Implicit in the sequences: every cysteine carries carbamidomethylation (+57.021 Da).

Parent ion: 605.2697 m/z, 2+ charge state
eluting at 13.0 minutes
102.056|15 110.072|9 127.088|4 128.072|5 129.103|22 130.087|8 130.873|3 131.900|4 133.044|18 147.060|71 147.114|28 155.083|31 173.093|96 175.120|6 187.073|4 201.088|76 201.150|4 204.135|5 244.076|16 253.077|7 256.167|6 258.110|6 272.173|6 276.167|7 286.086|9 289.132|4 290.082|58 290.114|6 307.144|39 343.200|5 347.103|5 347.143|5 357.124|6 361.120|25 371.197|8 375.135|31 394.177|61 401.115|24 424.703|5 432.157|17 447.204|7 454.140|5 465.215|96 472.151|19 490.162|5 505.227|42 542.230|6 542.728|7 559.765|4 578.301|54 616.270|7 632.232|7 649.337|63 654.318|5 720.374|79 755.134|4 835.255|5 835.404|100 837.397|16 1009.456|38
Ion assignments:
147.11  y_1
307.14  y_2
394.18  y_3
465.22  y_4
578.30  y_5
649.34  y_6
720.37  y_7
835.40  y_8
375.14  b_3
490.16  b_4
632.23  b_6
129.10  y_1-H2O
130.09  y_1-NH3
289.13  y_2-H2O
447.20  y_4-H2O
357.12  b_3-H2O
472.15  b_4-H2O
347.14  a_3
187.07  internal DA
256.17  internal AAI
258.11  internal DAA
343.20  internal AIAS
371.20  internal DAAI
102.06  Imm-E
133.04  Imm-C(cam)
Putative peptide: [Carbamyl]-AEMDAAIASCK
Confidence: secure, 99%
PTMs: carbamylation on the N-terminus; Elemental formula: C47H80N14O19S2; Mass error: +6.8 ppm; Intensity explained: 52%; Bonds covered: 8 of 10; Protein match: Methylmalonate-semialdehyde/malonate-semialdehyde dehydrogenase [acylating], mitochondrial (ALDH6A1, Q02252)

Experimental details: The sample was prepared from Homo sapiens. The sample: method: Q Exactive, LC-MS/MS. Protease for the digest: trypsin. Frag. method: HCD.